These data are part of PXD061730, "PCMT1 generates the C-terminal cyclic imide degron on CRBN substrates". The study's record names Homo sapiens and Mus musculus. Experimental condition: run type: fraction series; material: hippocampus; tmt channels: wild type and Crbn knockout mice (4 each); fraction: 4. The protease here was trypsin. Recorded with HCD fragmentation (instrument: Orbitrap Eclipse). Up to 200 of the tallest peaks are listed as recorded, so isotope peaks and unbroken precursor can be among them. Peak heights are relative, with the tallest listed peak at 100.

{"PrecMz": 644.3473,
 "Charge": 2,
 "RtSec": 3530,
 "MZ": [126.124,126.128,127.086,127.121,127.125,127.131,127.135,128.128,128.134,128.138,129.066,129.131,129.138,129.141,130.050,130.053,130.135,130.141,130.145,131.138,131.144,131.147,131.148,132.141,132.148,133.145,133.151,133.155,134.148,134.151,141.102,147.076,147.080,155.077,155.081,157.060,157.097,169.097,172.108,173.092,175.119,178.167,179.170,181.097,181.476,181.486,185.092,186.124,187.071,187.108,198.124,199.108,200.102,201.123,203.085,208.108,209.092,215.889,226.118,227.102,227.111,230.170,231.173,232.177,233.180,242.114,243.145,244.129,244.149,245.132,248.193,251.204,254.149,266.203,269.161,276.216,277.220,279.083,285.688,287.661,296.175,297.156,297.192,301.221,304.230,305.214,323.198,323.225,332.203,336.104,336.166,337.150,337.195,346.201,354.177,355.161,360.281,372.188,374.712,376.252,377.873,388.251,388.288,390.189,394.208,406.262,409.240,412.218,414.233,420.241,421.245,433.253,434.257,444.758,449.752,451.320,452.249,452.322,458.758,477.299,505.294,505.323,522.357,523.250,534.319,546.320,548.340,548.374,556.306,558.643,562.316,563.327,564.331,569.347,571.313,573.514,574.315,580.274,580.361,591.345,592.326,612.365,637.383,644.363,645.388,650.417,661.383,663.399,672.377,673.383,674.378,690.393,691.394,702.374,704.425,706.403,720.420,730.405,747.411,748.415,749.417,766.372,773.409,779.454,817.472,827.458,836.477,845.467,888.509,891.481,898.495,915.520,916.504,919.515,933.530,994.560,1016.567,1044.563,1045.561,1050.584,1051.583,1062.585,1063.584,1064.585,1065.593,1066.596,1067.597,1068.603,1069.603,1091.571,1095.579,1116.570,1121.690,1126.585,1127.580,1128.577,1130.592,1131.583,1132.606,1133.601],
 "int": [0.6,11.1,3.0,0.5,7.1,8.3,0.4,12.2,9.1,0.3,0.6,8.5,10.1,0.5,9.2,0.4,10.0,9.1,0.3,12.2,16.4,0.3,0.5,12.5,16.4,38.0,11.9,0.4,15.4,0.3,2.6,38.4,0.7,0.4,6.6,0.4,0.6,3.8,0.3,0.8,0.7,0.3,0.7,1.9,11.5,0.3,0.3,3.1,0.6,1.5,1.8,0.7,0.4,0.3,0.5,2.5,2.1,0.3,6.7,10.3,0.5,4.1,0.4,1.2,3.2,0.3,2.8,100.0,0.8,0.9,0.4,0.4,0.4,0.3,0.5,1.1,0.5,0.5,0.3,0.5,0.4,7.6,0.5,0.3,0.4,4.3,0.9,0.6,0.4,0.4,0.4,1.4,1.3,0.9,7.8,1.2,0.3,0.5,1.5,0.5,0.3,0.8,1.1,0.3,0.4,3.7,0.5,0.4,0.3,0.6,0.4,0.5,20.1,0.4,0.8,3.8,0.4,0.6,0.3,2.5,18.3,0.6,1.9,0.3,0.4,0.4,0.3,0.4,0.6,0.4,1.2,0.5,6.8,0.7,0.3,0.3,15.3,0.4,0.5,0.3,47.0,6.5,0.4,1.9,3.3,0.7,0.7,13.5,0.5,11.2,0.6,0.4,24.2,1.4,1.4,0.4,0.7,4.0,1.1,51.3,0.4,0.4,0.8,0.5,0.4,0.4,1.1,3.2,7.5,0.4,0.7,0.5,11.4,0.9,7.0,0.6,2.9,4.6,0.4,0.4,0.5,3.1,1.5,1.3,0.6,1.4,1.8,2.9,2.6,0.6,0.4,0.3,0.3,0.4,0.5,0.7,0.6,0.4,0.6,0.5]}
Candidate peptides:
* (+304.21)-EASVGPAQPQ: high
Elemental formula: C49[13C]7H91N13[15N]2O19
Precursor error: +0.7 ppm
Intensity explained: 83%
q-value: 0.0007
Taxon: Mus musculus
Peptide ends: one end was not made by the enzyme
Fragment ions:
  244.129 y2
  748.415 b5
  592.326 b3
  147.076 y1
  133.145 tag reporter
  691.394 b4
  434.257 b1
  505.294 b2
  132.148 tag reporter
  131.144 tag reporter
  134.148 tag reporter
  574.315 b3-18
  663.399 a4
  132.141 tag reporter
  128.128 tag reporter
  131.138 tag reporter
  133.151 tag reporter
  916.504 b7
  673.383 b4-18
  126.128 tag reporter
  227.102 y2-17
  129.138 tag reporter
  130.135 tag reporter
  130.141 tag reporter
  128.134 tag reporter
  129.131 tag reporter
  127.131 tag reporter
  354.177 y3-18
  297.156 int. PAQ
  888.509 a7
  127.125 tag reporter
  564.331 a3
  226.118 y2-18
  155.081 int. GP
  1044.563 b8
  305.214 tag ion
  730.405 b5-18
  169.097 int. PA
  406.262 a1
  845.467 b6
  127.086 int. GP-28
  1016.567 a8
  141.102 int. PA-28
  477.299 a2
  187.108 int. SV
  355.161 y3-17
  245.132 y2+i
  898.495 b7-18
  720.420 a5
  126.124 tag reporter
  157.097 int. VG
  129.066 y1-18
  372.188 y3
  129.141 tag reporter
  127.121 tag reporter
  131.148 tag reporter
  127.135 tag reporter
  1045.561 b8+i
  133.155 tag reporter
  394.208 int. PAQP
  766.372 y8-17
  817.472 a6
  827.458 b6-18
  254.149 int. VGP
  580.274 y6-17
  749.417 b5+i
  200.102 int. AQ
  172.108 int. AQ-28
  523.250 y5-17
  128.138 tag reporter
  131.147 tag reporter
  130.145 tag reporter
  134.151 tag reporter